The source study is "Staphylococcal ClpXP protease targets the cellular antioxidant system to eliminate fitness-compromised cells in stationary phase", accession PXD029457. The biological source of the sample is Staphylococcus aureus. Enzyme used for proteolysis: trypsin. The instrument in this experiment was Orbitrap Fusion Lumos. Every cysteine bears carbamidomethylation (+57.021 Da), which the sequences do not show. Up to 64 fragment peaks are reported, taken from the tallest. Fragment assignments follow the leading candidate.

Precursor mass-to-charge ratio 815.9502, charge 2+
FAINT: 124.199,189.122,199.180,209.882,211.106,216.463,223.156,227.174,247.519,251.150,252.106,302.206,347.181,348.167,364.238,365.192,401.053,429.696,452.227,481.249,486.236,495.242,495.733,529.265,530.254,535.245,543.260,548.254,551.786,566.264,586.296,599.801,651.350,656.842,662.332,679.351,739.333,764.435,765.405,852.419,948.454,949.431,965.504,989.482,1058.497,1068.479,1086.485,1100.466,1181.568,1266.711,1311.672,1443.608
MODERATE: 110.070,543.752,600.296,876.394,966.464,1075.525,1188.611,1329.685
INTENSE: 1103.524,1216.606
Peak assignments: 110.070 [immonium H]; 189.122 [y2+]; 199.180 [LL-CO internal]; 211.106 [b2-NH3+]; 223.156 [HL-CO internal]; 227.174 [LL internal]; 251.150 [HL internal]; 302.206 [y3+]; 347.181 [b3-H2O+]; 348.167 [b3-NH3+]; 365.192 [b3+]; 452.227 [b4+]; 543.260 [b10-H2O++]; 543.752 [b10-NH3++]; 548.254 [b5-H2O+]; 566.264 [b5+]; 599.801 [b11-H2O++]; 600.296 [b11-NH3++]; 656.842 [b12-NH3++]; 662.332 [b6-NH3+]; 679.351 [b6+]; 948.454 [b9-H2O+]; 949.431 [b9-NH3+]; 966.464 [b9+]; 1075.525 [a10+]; 1086.485 [b10-NH3+]; 1103.524 [b10+]; 1188.611 [a11+]; 1216.606 [b11+]; 1266.711 [y12+]; 1311.672 [b12-H2O+]; 1329.685 [b12+]
Possible identities:
- LNHSNIGTEHLLLGL (99%)
PTMs: none
Chemical formula: C72H119N21O22
Share of listed intensity explained: 75%
Bond coverage: 9 of 14
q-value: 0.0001
Protein: ATP-dependent Clp protease ATP-binding subunit ClpC (clpC, Q99W78)
Protein's organism: Staphylococcus aureus
Cleavage: one end was not made by the enzyme